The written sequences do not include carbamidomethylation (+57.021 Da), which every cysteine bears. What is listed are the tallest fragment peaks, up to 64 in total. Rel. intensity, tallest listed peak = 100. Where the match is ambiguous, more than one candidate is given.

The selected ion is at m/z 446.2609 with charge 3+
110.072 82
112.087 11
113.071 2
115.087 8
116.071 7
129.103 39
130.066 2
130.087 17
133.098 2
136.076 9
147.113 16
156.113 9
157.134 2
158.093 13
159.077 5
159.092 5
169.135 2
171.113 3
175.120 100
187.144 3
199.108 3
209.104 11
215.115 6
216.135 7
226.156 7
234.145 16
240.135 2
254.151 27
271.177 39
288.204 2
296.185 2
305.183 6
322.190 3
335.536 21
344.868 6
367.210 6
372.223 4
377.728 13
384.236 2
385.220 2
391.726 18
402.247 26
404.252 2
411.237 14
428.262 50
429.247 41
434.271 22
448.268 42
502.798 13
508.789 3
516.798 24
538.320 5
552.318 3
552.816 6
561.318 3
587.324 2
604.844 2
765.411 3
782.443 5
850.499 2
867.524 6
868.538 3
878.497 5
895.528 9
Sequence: RRPVSWIHASK
Match confidence: fairly confident
Elemental formula: C60H97N21O14
Theoretical neutral mass: 1335.7524 Da
Backbone bonds with an ion: 5 of 10
Source protein: nitric oxide dioxygenase (NCU10051, Q7S074)
Taxon: Neurospora crassa
Annotation:
110.072 82 = immonium H
112.087 11 = immonium R-NH3
113.071 2 = ?
115.087 8 = ?
116.071 7 = ?
129.103 39 = y1-H2O
130.066 2 = ?
130.087 17 = y1-NH3
133.098 2 = ?
136.076 9 = ?
147.113 16 = y1
156.113 9 = ?
157.134 2 = ?
158.093 13 = ?
159.077 5 = ?
159.092 5 = immonium W
169.135 2 = ?
171.113 3 = ?
175.120 100 = ?
187.144 3 = ?
199.108 3 = ?
209.104 11 = ?
215.115 6 = ?
216.135 7 = y2-H2O
226.156 7 = ?
234.145 16 = y2
240.135 2 = ?
254.151 27 = ?
271.177 39 = ?
288.204 2 = ?
296.185 2 = b2-NH3
305.183 6 = y3
322.190 3 = int IHA
335.536 21 = ?
344.868 6 = ?
367.210 6 = ?
372.223 4 = ?
377.728 13 = ?
384.236 2 = ?
385.220 2 = ?
391.726 18 = b6 2+
402.247 26 = ?
404.252 2 = ?
411.237 14 = ?
428.262 50 = ?
429.247 41 = ?
434.271 22 = ?
448.268 42 = b7 2+
502.798 13 = ?
508.789 3 = ?
516.798 24 = b8 2+
538.320 5 = ?
552.318 3 = b9 2+
552.816 6 = ?
561.318 3 = ?
587.324 2 = b10-NH3 2+
604.844 2 = ?
765.411 3 = b6-NH3
782.443 5 = b6
850.499 2 = ?
867.524 6 = ?
868.538 3 = ?
878.497 5 = b7-NH3
895.528 9 = b7

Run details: Species of origin: Neurospora crassa. The sample: strain: FGSC 2489; genotype: wild type; medium: Vogel's salts, pre-grown on 2% sucrose; treatment: D-xylose; dose: 2 mM; time: 2 minute. Digestion was done with trypsin. The experiment used Q Exactive as its mass spectrometer.